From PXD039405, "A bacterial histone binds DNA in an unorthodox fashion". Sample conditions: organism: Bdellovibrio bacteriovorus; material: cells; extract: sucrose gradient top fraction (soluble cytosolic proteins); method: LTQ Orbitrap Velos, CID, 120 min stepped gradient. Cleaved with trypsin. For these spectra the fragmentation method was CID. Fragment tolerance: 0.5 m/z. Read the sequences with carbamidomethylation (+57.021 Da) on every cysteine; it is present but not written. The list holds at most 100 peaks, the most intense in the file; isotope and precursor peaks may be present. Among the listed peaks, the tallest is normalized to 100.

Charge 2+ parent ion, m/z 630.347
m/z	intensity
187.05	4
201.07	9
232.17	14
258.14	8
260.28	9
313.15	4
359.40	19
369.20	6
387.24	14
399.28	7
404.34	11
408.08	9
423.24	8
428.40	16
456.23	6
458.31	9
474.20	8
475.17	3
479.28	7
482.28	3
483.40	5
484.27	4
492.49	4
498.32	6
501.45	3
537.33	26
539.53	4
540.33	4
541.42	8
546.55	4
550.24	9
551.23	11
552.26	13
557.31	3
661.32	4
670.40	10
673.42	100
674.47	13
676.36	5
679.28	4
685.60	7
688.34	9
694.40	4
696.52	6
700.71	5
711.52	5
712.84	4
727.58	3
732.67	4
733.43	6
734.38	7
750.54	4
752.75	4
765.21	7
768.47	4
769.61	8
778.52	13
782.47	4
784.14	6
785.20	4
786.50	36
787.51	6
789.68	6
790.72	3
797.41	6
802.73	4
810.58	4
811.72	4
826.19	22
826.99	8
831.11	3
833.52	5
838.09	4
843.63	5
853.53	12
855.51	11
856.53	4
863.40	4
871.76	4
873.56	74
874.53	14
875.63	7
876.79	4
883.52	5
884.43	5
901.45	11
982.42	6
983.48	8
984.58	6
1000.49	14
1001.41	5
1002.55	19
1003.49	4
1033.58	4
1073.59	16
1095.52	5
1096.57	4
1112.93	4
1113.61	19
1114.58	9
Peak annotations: 187.05 (b(2)), 258.14 (b(3)), 260.28 (y(2)), 359.40 (y(3)), 369.20 (b(4)-H2O), 387.24 (b(4)), 428.40 (y(8)-H2O^2), 456.23 (b(5)-H2O), 458.31 (y(4)), 474.20 (b(5)), 475.17 (b(5) isotope), 537.33 (y(10)^2), 670.40 (b(7)-H2O), 673.42 (y(6)), 674.47 (y(6) isotope), 688.34 (b(7)), 768.47 (y(7)-H2O), 786.50 (y(7)), 787.51 (y(7) isotope), 855.51 (y(8)-H2O), 873.56 (y(8)), 874.53 (y(8) isotope), 883.52 (b(9)-H2O), 884.43 (b(9)-NH3), 901.45 (b(9)), 982.42 (b(10)-H2O), 983.48 (b(10)-NH3), 1000.49 (b(10)), 1001.41 (b(10) isotope), 1002.55 (y(9)), 1003.49 (y(9) isotope), 1073.59 (y(10)), 1095.52 (b(11)-H2O), 1113.61 (b(11)), 1114.58 (b(11) isotope)
Interpretation: GEAESLTNVVLK
Estimated probability: 99%
Other contenders: nothing close
Modifications: none
Elemental formula: C54H94N14O20
Backbone bonds with an ion: 10 of 11
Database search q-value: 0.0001
Protein: Xaa-Pro aminopeptidase (pepP, Q6MN88)
Position in protein: 413-424
Protein's organism: Bdellovibrio bacteriovorus
Measured neutral mass: 1258.679 Da
Order taken from the database: G1-E2